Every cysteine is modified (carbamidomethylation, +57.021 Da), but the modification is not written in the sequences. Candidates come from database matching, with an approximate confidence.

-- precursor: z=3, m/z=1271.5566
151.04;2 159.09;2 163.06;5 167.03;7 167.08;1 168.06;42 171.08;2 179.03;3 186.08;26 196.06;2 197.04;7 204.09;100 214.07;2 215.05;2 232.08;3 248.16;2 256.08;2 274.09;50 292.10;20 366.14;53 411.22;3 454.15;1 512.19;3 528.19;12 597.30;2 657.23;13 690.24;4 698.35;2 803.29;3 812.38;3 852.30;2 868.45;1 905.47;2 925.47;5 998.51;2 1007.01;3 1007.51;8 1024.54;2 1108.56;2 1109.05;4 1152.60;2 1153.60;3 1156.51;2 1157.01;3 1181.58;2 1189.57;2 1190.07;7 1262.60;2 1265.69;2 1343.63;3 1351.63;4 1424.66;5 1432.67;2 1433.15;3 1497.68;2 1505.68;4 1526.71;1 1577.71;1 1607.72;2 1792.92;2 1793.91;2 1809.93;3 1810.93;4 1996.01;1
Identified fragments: 248.16 -> y(2) | 411.22 -> y(3) | 597.30 -> y(4) | 698.35 -> y(5) | 812.38 -> y(6) | 925.47 -> y(7) | 1024.54 -> y(8) | 1152.60 -> y(9) | 1265.69 -> y(10) | 1007.51 -> y(8)-NH3 | 868.45 -> b(8)-NH3 | 168.06 -> HexNAc-2H2O oxonium | 186.08 -> HexNAc-H2O oxonium | 204.09 -> HexNAc oxonium | 274.09 -> NeuAc-H2O oxonium | 292.10 -> NeuAc oxonium | 366.14 -> HexHexNAc oxonium | 512.19 -> HexHexNAcFuc oxonium | 528.19 -> Hex2HexNAc oxonium | 657.23 -> HexHexNAcNeuAc oxonium | 905.47 -> Y0^2 | 1007.01 -> Y1^2 | 1108.56 -> Y2^2 | 1181.58 -> Y2+Fuc^2 | 1189.57 -> Y3^2 | 1351.63 -> Y5^2 | 1809.93 -> Y0 | 159.09 -> imm W | 1109.05 -> Y2^2 isotope | 1153.60 -> y(9) isotope | 1810.93 -> Y0 isotope
Top candidate: LNDTTLQVLNTWYTK plus an N-glycan near 2003 Da; its composition is open [probable, 90%]
Neutral mass: 3811.648 Da

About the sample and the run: enzyme=trypsin. For these spectra the fragmentation method was HCD.